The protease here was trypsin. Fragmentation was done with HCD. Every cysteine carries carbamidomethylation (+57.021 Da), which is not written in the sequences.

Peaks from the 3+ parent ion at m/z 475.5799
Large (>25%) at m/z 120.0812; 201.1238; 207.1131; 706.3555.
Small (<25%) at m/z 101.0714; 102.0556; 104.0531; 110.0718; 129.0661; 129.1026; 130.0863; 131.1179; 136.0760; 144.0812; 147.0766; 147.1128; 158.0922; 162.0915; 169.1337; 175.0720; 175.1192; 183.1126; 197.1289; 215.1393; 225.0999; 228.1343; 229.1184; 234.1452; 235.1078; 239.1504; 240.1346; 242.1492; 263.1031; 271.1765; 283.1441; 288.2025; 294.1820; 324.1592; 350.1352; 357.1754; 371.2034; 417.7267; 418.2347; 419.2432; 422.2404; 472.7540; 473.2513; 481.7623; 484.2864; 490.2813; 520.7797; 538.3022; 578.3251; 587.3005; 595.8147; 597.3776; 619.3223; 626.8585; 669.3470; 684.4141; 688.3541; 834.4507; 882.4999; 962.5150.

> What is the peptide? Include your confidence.
SFDLQKSEAMLR
Chance of being right: 99%

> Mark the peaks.
175.12 -> y1, 288.20 -> y2, 419.24 -> y3, 490.28 -> y4, 619.32 -> y5, 706.36 -> y6, 834.45 -> y7, 417.73 -> y7++, 962.52 -> y8, 481.76 -> y8++, 538.30 -> y9++, 595.81 -> y10++, 669.35 -> y11++, 235.11 -> b2, 350.14 -> b3, 158.09 -> y1-NH3, 271.18 -> y2-NH3, 473.25 -> y4-NH3, 472.75 -> y8-H2O++, 587.30 -> y10-NH3++, 207.11 -> a2, 201.12 -> int DL-CO, 229.12 -> int DL, 242.15 -> int LQ, 263.10 -> int FD, 357.18 -> int DLQ, 101.07 -> imm(Q), 102.06 -> imm(E), 104.05 -> imm(M), 120.08 -> imm(F)

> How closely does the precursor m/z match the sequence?
theoretical_mz=475.5783; error=+3.4 ppm.